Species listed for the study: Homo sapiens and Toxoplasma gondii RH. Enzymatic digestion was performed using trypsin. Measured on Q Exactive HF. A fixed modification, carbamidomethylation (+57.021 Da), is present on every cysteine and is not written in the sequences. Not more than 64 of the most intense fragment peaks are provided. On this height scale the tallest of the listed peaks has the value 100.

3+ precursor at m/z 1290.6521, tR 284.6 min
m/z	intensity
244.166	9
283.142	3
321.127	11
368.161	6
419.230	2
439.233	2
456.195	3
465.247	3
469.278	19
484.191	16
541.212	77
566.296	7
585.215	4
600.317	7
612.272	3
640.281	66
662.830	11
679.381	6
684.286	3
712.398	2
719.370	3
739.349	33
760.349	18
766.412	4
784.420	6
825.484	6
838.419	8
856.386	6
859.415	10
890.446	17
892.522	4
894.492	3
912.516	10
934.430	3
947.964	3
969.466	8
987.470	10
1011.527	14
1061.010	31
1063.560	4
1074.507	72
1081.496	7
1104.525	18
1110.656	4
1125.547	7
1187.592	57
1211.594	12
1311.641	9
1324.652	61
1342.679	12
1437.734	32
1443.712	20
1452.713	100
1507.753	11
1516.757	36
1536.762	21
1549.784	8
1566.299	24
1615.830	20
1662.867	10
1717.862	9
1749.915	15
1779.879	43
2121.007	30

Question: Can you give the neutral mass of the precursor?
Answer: Taking the proton mass 1.00728 off the m/z and then multiplying by 3 gives 3868.934 Da.

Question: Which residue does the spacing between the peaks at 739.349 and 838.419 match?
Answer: The gap equals 99.070 and corresponds to valine (V), which has a residue mass of 99.068.

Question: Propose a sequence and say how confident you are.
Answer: [Acetyl]-MFYGVVVKPGQTVTLSPEDGGEVLHLSQVCMPQPK
Conf.: 0.99
Alternatives: nothing close

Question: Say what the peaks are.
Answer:
y_2+: 244.166
int PGQ: 283.142
b_2+: 321.127
int FYG: 368.161
int YGVV: 419.230
a_3+: 456.195
y_4+: 469.278
b_3+: 484.191
b_4+: 541.212
int PEDGGE: 585.215
y_5+: 600.317
b_5+: 640.281
y_11++: 662.830
y_12++: 719.370
b_6+: 739.349
y_6+: 760.349
b_7+: 838.419
y_7+: 859.415
y_16++: 890.446
y_17++: 947.964
y_8+: 987.470
y_19++: 1061.010
b_9+: 1063.560
y_9+: 1074.507
y_20++: 1104.525
y_10+: 1187.592
y_22++: 1211.594
y_24++: 1311.641
y_11+: 1324.652
y_12+: 1437.734
y_27-H2O++: 1443.712
y_27++: 1452.713
y_28-H2O++: 1507.753
y_28++: 1516.757
y_29++: 1566.299
y_30++: 1615.830
b_16+: 1749.915
y_16+: 1779.879
y_19+: 2121.007

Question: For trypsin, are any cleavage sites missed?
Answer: Missed cleavages: none.

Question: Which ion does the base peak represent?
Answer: Peak m/z 1452.713 -> y_27++: the last 27 residues (PGQTVTLSPEDGGEVLHLSQVCMPQPK), charge 2+.

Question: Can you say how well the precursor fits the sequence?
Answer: Expected m/z 1290.6473; deviation +3.7 ppm.